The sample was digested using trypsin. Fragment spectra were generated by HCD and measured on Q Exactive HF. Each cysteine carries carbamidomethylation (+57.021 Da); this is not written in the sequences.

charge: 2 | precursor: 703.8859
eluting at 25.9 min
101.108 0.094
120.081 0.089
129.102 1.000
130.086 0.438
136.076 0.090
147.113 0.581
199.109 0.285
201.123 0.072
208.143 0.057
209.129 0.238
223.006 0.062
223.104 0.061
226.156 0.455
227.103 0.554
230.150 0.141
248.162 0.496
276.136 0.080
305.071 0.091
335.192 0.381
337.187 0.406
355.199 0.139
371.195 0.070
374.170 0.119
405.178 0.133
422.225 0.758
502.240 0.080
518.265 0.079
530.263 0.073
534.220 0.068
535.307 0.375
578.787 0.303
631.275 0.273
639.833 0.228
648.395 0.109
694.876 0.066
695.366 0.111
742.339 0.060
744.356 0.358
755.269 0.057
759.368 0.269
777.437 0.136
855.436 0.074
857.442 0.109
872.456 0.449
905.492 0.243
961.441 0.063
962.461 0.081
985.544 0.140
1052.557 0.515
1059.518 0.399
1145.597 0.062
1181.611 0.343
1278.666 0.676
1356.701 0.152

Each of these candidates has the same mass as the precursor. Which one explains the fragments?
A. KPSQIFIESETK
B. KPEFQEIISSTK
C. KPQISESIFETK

B, peptide KPEFQEIISSTK. Match counts for b and y ions: 6 for A, 17 for B and 6 for C.

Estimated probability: 90%
Matched peaks:
- a(1), 101.108
- imm F, 120.081
- y(1)-H2O, 129.102
- y(1)-NH3, 130.086
- y(1), 147.113
- internal PE-CO, 199.109
- internal IS, 201.123
- b(2)-H2O, 208.143
- b(2)-NH3, 209.129
- b(2), 226.156
- internal PE, 227.103
- y(2)-H2O, 230.150
- y(2), 248.162
- internal FQ, 276.136
- y(3), 335.192
- b(3)-H2O, 337.187
- b(3), 355.199
- internal QEI, 371.195
- internal PEF, 374.170
- internal EFQ, 405.178
- y(4), 422.225
- internal FQEI, 518.265
- internal EFQE, 534.220
- y(5), 535.307
- internal PEFQE, 631.275
- y(11)²⁺, 639.833
- y(6), 648.395
- prec-H2O²⁺, 694.876
- prec-NH3²⁺, 695.366
- b(6)-NH3, 742.339
- internal PEFQEI, 744.356
- b(6), 759.368
- y(7), 777.437
- b(7)-NH3, 855.436
- b(7), 872.456
- y(8), 905.492
- b(8), 985.544
- y(9), 1052.557
- y(10), 1181.611
- y(11), 1278.666